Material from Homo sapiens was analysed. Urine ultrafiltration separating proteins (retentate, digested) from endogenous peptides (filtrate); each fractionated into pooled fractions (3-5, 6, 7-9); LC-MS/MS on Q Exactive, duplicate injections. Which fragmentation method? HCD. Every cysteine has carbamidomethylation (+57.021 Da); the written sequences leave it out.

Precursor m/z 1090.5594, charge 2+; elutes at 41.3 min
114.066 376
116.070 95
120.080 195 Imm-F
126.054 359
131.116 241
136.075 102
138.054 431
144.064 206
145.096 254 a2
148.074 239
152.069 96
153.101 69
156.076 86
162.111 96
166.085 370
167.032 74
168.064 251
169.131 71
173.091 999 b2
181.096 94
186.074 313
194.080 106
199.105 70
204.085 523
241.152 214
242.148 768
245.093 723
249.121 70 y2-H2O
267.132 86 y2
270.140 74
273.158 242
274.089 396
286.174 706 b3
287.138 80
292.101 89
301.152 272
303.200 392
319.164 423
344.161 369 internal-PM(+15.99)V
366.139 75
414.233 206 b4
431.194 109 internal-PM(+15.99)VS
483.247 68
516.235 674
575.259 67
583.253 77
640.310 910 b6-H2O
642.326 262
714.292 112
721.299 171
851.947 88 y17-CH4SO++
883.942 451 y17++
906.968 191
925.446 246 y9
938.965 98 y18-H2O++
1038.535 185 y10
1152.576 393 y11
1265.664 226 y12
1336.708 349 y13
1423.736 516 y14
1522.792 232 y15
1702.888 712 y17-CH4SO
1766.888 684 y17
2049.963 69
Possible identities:
1. TALQPM(+15.99)VSALNIRVGGTGMFT, 0.99
Modifications: oxidation on M6; Molecular formula: C94H158N26O29S2; Precursor error: -4.0 ppm; Matched intensity: 45%; Bond coverage: 11 of 20; Species: Homo sapiens